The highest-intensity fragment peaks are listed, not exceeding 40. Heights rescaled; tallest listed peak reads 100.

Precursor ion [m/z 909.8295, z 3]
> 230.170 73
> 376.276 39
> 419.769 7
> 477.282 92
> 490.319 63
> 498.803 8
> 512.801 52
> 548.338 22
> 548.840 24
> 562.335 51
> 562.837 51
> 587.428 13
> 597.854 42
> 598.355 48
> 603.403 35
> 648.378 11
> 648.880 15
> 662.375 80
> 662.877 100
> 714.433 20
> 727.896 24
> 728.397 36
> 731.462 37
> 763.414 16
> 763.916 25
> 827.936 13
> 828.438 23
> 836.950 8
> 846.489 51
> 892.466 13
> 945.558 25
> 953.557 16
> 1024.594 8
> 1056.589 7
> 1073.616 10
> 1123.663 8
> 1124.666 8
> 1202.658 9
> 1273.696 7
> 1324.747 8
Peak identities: y1 +K[TMT6plex] at 376.276 | y2 +N at 490.319 | y3 +L at 603.403 | y4 +Q at 731.462 | y5 +D at 846.489 | y6 +V at 945.558 | y7 +Q at 1073.616 | y8 +E at 1202.658 | y9 +A at 1273.696 | b1 +[TMT6plex]-K[TMT6plex] at 587.428 | b3++ +HN at 419.769 | b4 +D at 953.557 | b4++ at 477.282 | b5 +A at 1024.594 | b5++ at 512.801 | b6 +V at 1123.663 | b6++ at 562.335 | b7++ +A at 597.854 | b8++ +E at 662.375 | b9++ +M at 727.896 | b10++ +A at 763.414 | b11++ +E at 827.936 | y4-NH3 at 714.433 | y7-NH3 at 1056.589 | whole tag at 230.170 | b6++ isotope at 562.837 | b7++ isotope at 598.355 | b8++ isotope at 662.877 | b9++ isotope at 728.397 | b10++ isotope at 763.916 | b11++ isotope at 828.438 | b6 isotope at 1124.666
Candidate: [TMT6plex]-K[TMT6plex]HNDAVAEMAEQVDQLNK[TMT6plex]
Posterior probability: 0.99
Could also be: none close
Modified residues: a TMT 6/10/11-plex tag on the N-terminus, a TMT 6/10/11-plex tag on K1 and a TMT 6/10/11-plex tag on K18
Theoretical neutral mass: 2726.4630 Da
Precursor mass error: +1.3 ppm
Intensity explained: 91%
Backbone bonds with an ion: 16 of 17
Residues the ladder does not order: H2-N3

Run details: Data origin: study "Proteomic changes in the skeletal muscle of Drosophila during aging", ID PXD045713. The sample derives from Drosophila melanogaster. Sample details: run type: fraction series; strain: w1118; material: thorax (skeletal muscle), male; mixed conditions: age 1 week and 8 weeks; fraction: 14. The sample was digested using trypsin. Spectra were recorded on Orbitrap Fusion using HCD fragmentation.